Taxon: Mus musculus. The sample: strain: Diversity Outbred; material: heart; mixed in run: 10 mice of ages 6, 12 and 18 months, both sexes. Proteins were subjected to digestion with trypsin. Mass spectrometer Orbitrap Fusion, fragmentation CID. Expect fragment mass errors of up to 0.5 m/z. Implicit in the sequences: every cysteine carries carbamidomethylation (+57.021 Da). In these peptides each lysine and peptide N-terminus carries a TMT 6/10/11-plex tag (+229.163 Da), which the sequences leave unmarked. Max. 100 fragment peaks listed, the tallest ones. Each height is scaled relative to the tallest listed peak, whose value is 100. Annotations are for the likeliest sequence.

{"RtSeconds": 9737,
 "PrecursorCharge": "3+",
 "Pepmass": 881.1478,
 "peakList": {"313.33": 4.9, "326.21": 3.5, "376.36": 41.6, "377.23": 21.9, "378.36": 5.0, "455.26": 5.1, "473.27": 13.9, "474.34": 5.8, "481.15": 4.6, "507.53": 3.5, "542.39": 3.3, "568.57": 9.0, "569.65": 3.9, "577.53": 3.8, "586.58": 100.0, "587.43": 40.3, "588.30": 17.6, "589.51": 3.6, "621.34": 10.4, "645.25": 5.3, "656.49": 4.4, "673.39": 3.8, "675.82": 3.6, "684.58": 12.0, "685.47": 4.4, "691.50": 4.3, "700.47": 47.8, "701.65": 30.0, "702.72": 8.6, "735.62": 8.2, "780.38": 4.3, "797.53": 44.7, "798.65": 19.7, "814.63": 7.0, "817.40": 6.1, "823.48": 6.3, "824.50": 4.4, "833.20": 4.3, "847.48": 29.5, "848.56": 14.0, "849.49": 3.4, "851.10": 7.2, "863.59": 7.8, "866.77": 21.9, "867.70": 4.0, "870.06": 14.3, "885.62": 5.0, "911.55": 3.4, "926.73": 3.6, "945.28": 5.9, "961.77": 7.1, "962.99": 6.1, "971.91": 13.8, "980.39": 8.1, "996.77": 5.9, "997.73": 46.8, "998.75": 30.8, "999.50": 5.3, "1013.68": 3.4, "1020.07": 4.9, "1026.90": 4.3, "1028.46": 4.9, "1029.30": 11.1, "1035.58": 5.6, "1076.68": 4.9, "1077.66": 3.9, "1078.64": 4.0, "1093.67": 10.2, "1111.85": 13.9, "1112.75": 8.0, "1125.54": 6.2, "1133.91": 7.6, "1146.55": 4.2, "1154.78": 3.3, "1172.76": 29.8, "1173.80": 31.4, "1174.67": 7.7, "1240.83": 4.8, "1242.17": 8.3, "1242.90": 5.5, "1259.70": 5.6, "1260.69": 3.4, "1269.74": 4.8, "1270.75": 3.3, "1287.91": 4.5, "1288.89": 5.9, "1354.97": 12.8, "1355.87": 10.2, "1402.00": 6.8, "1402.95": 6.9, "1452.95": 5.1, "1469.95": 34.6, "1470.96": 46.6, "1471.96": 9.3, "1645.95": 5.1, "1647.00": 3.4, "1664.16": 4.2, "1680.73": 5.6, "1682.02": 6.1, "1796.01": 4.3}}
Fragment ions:
y1+	376.36
y3-H2O+	568.57
y3-H2O+ M+1	569.65
y3+	586.58
y3+ M+1	587.43
b9++	621.34
b4+	684.58
b4+ M+1	685.47
y4+	700.47
b11++	735.62
b5+	797.53
b5+ M+1	798.65
y5+	847.48
y5+ M+1	848.56
b6-H2O+	866.77
b6-H2O+ M+1	867.70
b15++	971.91
b7+	997.73
b7+ M+1	998.75
b8-H2O+	1093.67
b8+	1111.85
b8+ M+1	1112.75
y8-H2O+	1154.78
y8+	1172.76
b9+	1240.83
y9+	1287.91
b10+	1354.97
b10+ M+1	1355.87
y10+	1402.00
y10+ M+1	1402.95
b11+	1469.95
b13+	1682.02
Ranking:
1. FPPLISINENDPDLM[Oxidation]NPIK 99%
Modified residues: oxidation on M15
Calculated monoisotopic mass: 2640.4239 Da
Mass error: -0.9 ppm
Bond coverage: 12 of 18
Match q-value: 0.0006
Observed mass: 2640.422 Da
Residues the ladder does not order: F1-L4, S6-I7, P12-D13, P17-I18